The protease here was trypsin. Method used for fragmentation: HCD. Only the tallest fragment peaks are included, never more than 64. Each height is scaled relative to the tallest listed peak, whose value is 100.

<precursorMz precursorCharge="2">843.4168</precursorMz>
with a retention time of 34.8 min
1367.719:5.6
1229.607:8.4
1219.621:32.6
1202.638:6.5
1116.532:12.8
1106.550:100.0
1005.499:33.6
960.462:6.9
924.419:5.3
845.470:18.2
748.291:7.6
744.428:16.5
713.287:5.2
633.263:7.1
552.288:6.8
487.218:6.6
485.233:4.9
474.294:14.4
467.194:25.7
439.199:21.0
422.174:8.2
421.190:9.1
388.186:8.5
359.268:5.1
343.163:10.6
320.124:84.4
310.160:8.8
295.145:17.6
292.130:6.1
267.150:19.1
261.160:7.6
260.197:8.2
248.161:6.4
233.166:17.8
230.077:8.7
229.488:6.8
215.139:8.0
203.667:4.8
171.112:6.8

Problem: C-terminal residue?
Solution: K = lysine.

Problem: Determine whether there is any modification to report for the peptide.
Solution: Yes. To report: carbamidomethylation on C7.

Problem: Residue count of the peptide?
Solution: Length: 15 residues.

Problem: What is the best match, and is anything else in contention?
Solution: GDFFITC[+57.0215]TGNVDVIK 99%

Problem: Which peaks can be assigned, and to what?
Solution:
* 260.197 = y2
* 359.268 = y3
* 474.294 = y4
* 744.428 = y7
* 845.470 = y8
* 1005.499 = y9
* 1106.550 = y10
* 1219.621 = y11
* 320.124 = b3
* 467.194 = b4
* 292.130 = a3
* 439.199 = a4
* 215.139 = int IT
* 233.166 = int FI-CO
* 261.160 = int FI
* 267.150 = int FF-CO
* 295.145 = int FF

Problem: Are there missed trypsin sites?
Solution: No missed sites.

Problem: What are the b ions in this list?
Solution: b3 and b4.

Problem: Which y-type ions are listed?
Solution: y2, y3, y4, y7, y8, y9, y10 and y11.